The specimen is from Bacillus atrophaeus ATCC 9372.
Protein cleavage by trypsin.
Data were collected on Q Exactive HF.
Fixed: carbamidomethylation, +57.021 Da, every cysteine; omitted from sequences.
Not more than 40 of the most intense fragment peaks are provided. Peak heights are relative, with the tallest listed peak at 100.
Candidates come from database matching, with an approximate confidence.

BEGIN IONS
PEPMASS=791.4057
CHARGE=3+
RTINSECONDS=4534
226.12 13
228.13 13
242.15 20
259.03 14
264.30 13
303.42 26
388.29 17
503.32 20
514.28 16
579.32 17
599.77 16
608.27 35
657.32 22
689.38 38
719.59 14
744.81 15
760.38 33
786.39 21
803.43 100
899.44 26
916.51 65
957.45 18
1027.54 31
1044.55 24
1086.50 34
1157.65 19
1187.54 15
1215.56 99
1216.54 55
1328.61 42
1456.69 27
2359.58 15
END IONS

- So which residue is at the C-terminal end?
  That is lysine (K).

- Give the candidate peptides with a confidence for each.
  LNTDRELDEELQINGEDKLK [99%]

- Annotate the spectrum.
  228.13: b2, 242.15: LQ internal, 388.29: y3, 503.32: y4, 514.28: y9-NH3 2+, 579.32: y10 2+, 599.77: b10-NH3 2+, 608.27: b10 2+, 689.38: y6, 786.39: y7-NH3, 803.43: y7, 916.51: y8, 957.45: b8, 1027.54: y9-NH3, 1044.55: y9, 1086.50: b9, 1157.65: y10, 1215.56: b10, 1328.61: b11, 1456.69: b12

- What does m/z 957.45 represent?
  The annotation at m/z 957.45 is b8, which stands for the first 8 residues (LNTDRELD), charge 1+.

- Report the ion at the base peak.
  That peak, m/z 803.43, is y7: the last 7 residues (NGEDKLK), charge 1+.

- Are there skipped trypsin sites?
  2, on the C-terminal side of R5 and K18.